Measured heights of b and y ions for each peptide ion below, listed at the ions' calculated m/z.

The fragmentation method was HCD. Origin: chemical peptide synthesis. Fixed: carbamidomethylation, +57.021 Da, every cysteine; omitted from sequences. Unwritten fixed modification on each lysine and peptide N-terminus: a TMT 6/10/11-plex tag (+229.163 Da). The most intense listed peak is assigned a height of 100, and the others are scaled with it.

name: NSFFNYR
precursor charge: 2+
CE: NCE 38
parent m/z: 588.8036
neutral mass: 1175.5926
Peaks
• 175.119	99 (y1)
• 338.182	18 (y2)
• 344.213	37 (b1)
• 431.245	55 (b2)
• 452.225	8 (y3)
• 578.314	100 (b3)
• 599.294	14 (y4)
• 725.382	48 (b4)
• 746.362	11 (y5)
• 833.394	24 (y6)
• 839.425	58 (b5)

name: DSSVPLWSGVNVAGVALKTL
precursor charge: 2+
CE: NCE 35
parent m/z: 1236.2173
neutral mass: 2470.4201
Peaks
• 345.197	18 (b1)
• 432.229	10 (b2)
• 519.261	64 (b3)
• 590.407	10 (y3)
• 618.330	100 (b4)
• 703.492	14 (y4)
• 715.382	8 (b5)
• 774.529	23 (y5)
• 828.466	24 (b6)
• 873.597	4 (y6)
• 927.556	4 (y16(2+))
• 930.619	18 (y7)
• 1001.656	21 (y8)
• 1014.546	12 (b7)
• 1100.724	6 (y9)
• 1120.146	10 (b18(2+))
• 1158.599	4 (b9)
• 1170.670	6 (b19(2+))
• 1214.767	13 (y10)
• 1257.668	5 (b10)
• 1313.835	3 (y11)
• 1370.857	8 (y12)
• 1457.889	13 (y13)
• 1470.779	4 (b12)
• 1541.816	2 (b13)
• 1598.838	1 (b14)
• 1643.968	6 (y14)
• 1697.906	2 (b15)
• 1757.052	1 (y15)
• 1854.105	17 (y16)

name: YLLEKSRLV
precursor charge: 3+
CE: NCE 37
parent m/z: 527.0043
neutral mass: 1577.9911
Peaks
• 118.086	12 (y1)
• 231.170	34 (y2)
• 387.271	3 (y3)
• 393.234	56 (b1)
• 416.284	50 (y5(2+))
• 474.303	25 (y4)
• 480.806	9 (y6(2+))
• 506.318	91 (b2)
• 537.348	34 (y7(2+))
• 553.355	100 (b5(2+))
• 593.890	59 (y8(2+))
• 596.871	47 (b6(2+))
• 619.402	47 (b3)
• 748.444	28 (b4)
• 960.604	9 (y6)
• 1073.688	3 (y7)
• 1192.734	6 (b6)

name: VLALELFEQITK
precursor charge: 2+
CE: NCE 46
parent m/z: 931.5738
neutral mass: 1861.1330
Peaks
• 329.239	100 (b1)
• 376.276	27 (y1)
• 442.323	80 (b2)
• 477.323	29 (y2)
• 513.360	86 (b3)
• 590.407	11 (y3)
• 626.444	37 (b4)
• 718.466	7 (y4)
• 755.486	62 (b5)
• 847.509	4 (y5)
• 868.570	19 (b6)
• 994.577	3 (y6)
• 1015.639	4 (b7)
• 1107.661	2 (y7)
• 1144.682	3 (b8)
• 1272.740	1 (b9)

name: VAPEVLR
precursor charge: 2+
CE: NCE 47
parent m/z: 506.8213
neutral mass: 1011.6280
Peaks
• 175.119	100 (y1)
• 288.203	12 (y2)
• 329.239	52 (b1)
• 387.271	21 (y3)
• 400.276	81 (b2)
• 613.367	17 (y5)
• 626.371	84 (b4)
• 684.404	16 (y6)
• 725.440	10 (b5)